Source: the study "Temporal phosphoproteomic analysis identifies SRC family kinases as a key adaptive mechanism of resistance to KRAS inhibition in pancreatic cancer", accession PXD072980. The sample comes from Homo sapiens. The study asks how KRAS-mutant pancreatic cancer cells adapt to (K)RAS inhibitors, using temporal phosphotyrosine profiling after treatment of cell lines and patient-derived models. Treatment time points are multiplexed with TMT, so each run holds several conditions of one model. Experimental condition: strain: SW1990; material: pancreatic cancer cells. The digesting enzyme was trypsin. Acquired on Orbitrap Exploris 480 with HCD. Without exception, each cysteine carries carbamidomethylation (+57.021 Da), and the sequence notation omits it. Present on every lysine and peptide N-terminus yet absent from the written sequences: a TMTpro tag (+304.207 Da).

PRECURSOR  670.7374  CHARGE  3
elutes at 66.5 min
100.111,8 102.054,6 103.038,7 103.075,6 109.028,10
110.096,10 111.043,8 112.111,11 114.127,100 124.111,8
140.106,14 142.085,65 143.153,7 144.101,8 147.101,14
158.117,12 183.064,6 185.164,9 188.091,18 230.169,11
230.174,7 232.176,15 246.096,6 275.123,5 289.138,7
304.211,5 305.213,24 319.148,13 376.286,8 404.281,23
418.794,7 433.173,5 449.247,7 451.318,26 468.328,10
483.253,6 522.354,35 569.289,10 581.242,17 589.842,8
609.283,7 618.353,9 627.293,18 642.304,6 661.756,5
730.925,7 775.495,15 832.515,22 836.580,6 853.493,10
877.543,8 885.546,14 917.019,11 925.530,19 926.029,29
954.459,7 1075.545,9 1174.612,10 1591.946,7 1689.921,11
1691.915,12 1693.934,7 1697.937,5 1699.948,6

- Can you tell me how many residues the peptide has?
  10 residues long.

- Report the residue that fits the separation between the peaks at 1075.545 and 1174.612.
  gap=99.067; residue=valine (V); residue mass=99.068

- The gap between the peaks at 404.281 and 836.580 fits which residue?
  The distance between the peaks is 432.299, which fits the residue mass of lysine (K) with a TMTpro tag, 432.302.

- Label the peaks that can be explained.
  {"305.213": "cleaved tag", "376.286": "a1", "404.281": "b1", "418.794": "b2^2", "451.318": "y1", "468.328": "b3^2", "522.354": "y2", "589.842": "b4^2", "618.353": "b5^2", "775.495": "y5", "832.515": "y6", "836.580": "b2", "1075.545": "y7", "1174.612": "y8"}

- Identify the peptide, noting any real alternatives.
  VKVY(ph)GPGVAK, probability 0.99